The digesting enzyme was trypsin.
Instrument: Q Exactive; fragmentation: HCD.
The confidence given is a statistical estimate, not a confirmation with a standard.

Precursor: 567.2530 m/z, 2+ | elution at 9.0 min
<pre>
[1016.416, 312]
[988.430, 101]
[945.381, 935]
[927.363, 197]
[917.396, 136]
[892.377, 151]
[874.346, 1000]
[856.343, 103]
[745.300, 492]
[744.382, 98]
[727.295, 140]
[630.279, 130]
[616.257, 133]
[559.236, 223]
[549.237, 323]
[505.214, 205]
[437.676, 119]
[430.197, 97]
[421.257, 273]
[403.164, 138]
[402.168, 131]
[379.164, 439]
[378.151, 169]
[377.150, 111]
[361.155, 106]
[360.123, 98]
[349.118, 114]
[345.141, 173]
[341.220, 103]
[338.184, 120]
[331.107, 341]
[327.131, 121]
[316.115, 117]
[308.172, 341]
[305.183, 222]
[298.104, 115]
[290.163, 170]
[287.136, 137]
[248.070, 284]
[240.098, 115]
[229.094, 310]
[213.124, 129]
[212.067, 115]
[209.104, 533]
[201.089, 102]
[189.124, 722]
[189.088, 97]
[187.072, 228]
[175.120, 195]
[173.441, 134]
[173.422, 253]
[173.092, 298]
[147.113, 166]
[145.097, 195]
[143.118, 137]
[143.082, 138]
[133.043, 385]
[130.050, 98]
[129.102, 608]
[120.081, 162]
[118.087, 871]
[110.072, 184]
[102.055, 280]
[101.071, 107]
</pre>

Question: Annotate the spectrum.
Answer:
874.346: b8
945.381: b9
118.087: y1
189.124: y2
745.300: b7
1016.416: b10
102.055: immonium E
559.236: b5
927.363: b9-H2O
727.295: b7-H2O
616.257: b6
437.676: b8++
316.115: GEE internal
298.104: GEE-H2O internal
856.343: b8-H2O
988.430: a10
430.197: b4

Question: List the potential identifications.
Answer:
1) KDGEEGEEAAV (0.99)

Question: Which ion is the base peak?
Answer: The signal at m/z 874.346 corresponds to b8, namely the first 8 residues (KDGEEGEE), charge 1+.